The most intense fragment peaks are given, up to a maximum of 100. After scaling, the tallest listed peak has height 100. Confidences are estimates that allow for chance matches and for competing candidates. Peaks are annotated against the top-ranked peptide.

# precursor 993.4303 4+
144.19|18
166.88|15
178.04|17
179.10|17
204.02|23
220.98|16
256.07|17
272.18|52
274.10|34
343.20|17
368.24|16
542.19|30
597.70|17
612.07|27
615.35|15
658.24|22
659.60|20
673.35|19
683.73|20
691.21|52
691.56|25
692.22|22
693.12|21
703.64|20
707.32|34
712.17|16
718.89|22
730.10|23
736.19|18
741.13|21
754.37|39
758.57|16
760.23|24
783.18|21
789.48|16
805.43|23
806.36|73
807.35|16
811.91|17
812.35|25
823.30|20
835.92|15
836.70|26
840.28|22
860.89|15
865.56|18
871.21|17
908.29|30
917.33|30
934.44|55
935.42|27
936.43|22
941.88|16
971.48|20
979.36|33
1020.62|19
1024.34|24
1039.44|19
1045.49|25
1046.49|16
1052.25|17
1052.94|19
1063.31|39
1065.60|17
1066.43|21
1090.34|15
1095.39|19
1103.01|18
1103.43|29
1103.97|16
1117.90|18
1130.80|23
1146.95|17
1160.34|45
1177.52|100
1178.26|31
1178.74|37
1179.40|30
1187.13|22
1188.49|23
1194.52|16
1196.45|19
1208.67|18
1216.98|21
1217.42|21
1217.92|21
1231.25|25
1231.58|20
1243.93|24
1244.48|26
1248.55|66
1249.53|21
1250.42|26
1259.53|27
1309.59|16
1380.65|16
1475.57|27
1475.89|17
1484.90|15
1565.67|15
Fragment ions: no assignments
Best match: unassigned
Measured neutral mass: 3969.692 Da

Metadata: The protein sample was treated with trypsin for digestion. The fragmentation method was HCD. Fragment masses are of low resolution, good to about 0.5 m/z.